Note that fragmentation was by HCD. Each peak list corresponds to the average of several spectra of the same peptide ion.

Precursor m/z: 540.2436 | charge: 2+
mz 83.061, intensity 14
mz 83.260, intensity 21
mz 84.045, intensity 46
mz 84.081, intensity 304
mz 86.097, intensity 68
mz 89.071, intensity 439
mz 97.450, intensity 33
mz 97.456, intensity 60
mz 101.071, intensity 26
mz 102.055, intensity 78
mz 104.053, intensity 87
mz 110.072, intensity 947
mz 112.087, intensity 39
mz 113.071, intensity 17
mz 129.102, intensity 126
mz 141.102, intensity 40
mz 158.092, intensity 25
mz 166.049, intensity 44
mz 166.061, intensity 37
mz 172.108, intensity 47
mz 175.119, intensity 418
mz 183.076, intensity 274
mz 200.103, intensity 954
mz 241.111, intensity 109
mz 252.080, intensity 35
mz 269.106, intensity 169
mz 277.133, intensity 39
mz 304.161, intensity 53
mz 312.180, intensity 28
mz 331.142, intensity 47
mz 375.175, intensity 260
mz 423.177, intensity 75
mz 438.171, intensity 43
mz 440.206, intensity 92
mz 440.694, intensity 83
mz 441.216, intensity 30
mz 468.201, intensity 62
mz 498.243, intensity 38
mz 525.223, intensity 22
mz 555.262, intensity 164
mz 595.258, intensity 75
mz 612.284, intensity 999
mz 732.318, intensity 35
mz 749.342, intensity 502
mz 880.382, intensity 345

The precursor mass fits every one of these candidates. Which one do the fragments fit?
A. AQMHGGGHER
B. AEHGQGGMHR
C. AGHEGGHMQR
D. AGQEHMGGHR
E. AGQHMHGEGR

A - AQMHGGGHER. The matched b and y ions number 14 for A, 3 for B, 1 for C, 2 for D and 3 for E.

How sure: 0.99
Annotated peaks: 612.284: y6; 200.103: b2; 110.072: imm(H); 749.342: y7; 175.119: y1; 880.382: y8; 183.076: b2-NH3; 375.175: y7²⁺; 269.106: MH internal; 555.262: y5; 241.111: MH-CO internal; 440.206: a4; 104.053: imm(M); 440.694: y8²⁺; 102.055: imm(E); 595.258: y6-NH3; 468.201: b4; 304.161: y2; 331.142: b3; 172.108: a2; 84.045: imm(E-H2O); 112.087: imm(R-NH3); 498.243: y4; 732.318: y7-NH3; 441.216: y3; 101.071: imm(Q); 158.092: y1-NH3; 525.223: b5